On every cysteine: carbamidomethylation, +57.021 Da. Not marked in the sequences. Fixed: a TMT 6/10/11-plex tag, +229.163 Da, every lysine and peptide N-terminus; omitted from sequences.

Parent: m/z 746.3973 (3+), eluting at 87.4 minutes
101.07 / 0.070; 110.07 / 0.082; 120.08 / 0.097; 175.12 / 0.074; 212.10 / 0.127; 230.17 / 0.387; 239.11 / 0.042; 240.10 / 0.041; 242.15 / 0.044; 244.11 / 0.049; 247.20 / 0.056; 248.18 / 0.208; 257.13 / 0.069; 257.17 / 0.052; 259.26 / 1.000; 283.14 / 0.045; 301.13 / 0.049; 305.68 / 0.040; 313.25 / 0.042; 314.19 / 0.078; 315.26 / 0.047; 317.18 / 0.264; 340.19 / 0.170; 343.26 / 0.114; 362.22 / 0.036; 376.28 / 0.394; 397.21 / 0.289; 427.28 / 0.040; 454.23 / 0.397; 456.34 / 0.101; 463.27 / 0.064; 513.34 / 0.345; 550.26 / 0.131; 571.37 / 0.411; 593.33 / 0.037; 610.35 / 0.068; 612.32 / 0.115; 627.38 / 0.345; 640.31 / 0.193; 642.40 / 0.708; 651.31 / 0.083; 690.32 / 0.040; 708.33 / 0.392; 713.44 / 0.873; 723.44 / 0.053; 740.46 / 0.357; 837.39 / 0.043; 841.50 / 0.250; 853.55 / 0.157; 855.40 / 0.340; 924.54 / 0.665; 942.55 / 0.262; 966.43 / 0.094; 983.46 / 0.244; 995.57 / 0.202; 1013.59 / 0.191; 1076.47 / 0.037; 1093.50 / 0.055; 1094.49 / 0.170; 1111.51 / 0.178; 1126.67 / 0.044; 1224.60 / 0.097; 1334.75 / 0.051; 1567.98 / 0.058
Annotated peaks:
m/z 175.12: y1 +R
m/z 550.26: y6
m/z 651.31: y7 +T
m/z 708.33: y8 +G
m/z 855.40: y9 +F
m/z 983.46: y10 +Q
m/z 1111.51: y11 +Q
m/z 1224.60: y12 +L
m/z 343.26: b1 +L
m/z 456.34: b2 +I
m/z 571.37: b3 +D
m/z 642.40: b4 +A
m/z 713.44: b5 +A
m/z 841.50: b6 +Q
m/z 942.55: b7 +T
m/z 1013.59: b8 +A
m/z 1126.67: b9 +L
m/z 690.32: y8-H2O
m/z 837.39: y9-H2O
m/z 966.43: y10-NH3
m/z 1093.50: y11-H2O
m/z 1094.49: y11-NH3
m/z 924.54: b7-H2O
m/z 995.57: b8-H2O
m/z 315.26: a1
m/z 242.15: internal LQ
m/z 257.13: internal QQ
m/z 101.07: imm Q
m/z 120.08: imm F
m/z 230.17: tag ion
Best hit: LIDAAQTALQQFGTGSSGSR
Estimated confidence: 99%
Also possible: none close
Molecular formula: C92[13C]4H158N27[15N]O33; Precursor error: +2.2 ppm; Share of listed intensity explained: 55%; Backbone bonds with an ion: 15 of 19; Protein match: 8-amino-7-oxononanoate synthase 2 (bioF, P53556); Residues the ladder does not order: G15-S19

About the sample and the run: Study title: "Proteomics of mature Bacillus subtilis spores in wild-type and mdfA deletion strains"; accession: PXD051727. Species of origin: Bacillus subtilis PY79. The study asks how metabolic differentiation during sporulation, which depends on the mdfA (yjbA) gene, affects the proteome of mature Bacillus subtilis spores. Wild-type and mdfA deletion spores were labelled with two TMT10plex tags (129C and 130N), combined, and split into eight high-pH reversed-phase fractions. The sample was digested using trypsin. What were the spectra measured on? Orbitrap Fusion.